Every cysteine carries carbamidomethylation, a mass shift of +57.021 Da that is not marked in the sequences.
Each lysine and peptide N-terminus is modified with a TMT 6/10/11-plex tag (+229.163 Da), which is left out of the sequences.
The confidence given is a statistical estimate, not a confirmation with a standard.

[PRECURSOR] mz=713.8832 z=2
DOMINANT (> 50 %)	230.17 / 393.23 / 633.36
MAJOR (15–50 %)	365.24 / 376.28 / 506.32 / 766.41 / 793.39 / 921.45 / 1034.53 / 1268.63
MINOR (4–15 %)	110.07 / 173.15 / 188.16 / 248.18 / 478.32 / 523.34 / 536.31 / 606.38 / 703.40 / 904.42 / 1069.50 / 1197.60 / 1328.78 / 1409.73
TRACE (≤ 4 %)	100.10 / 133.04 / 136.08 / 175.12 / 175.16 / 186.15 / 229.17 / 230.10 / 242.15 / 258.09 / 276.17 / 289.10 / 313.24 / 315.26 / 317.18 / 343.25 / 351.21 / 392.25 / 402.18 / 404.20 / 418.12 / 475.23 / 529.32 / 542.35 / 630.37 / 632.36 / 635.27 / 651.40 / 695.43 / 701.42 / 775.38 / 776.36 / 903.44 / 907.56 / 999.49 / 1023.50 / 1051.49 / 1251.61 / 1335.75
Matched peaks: 133.04 imm. C(cam), 136.08 imm. Y, 230.10 internal-CP-CO, 230.17 tag ion, 242.15 internal-LQ, 258.09 internal-CP, 289.10 internal-QC, 365.24 a1, 376.28 y1, 393.23 b1, 402.18 internal-LQC, 418.12 internal-CPC, 478.32 a2, 506.32 b2, 536.31 y2, 606.38 a3, 633.36 y3, 775.38 y4-H2O, 776.36 y4-NH3, 793.39 y4, 904.42 y5-NH3, 921.45 y5, 1023.50 a6, 1034.53 y6, 1051.49 b6
Peptide: YLQCPCK (confidence 0.99)
Calculated monoisotopic mass: 1425.7514 Da | Intensity explained: 73% | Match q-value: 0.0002 | Observed mass: 1425.752 Da | Residues whose order the peaks leave open: none

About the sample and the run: Species sampled: Staphylococcus aureus. Sample details: tmt mix: ticagrelor doses and temperatures (2D thermal proteome profiling). Protein digestion was performed with trypsin. The instrument was Q Exactive.